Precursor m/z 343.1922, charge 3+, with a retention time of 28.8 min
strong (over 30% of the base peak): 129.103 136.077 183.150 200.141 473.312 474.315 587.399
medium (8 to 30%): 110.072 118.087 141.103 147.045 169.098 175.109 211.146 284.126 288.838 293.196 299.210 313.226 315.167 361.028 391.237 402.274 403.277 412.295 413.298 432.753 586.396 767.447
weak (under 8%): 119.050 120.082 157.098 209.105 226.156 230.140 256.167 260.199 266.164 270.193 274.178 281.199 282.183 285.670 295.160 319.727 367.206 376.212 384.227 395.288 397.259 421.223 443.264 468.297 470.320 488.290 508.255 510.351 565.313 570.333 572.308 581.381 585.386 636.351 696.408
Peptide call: YPADLAHKI
How sure: 99%
Modified residues: none
Formula: C48H74N12O13
Theoretical neutral mass: 1026.5498 Da
Mass error: +4.8 ppm
Share of listed intensity explained: 19%
Bonds covered: 7 of 8
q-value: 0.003
Organism: Homo sapiens
Precursor neutral mass: 1026.555 Da
Residues the ladder does not order: K8-I9
Fragment assignments: 110.072 Imm-H, 136.077 Imm-Y, 260.199 y2, 288.838 y8+++, 384.227 y7++, 397.259 y3, 432.753 y8++, 468.297 y4, 581.381 y5, 696.408 y6, 767.447 y7

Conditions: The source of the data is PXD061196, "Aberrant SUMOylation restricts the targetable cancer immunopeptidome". The biological material was derived from Homo sapiens. The study asks how aberrant SUMOylation shapes the HLA class-I immunopeptidome of lymphoma and other cancer cells. A panel of lymphoma cell lines was profiled by HLA-I ligandomics, and selected lines were treated with the SUMOylation inhibitor subasumstat (TAK-981), IFN-gamma or both. This deposit holds a single HLA class-I ligand run from one untreated panel cell line. The peptides were measured without protease digestion. Acquisition details: instrument Q Exactive, fragmentation HCD.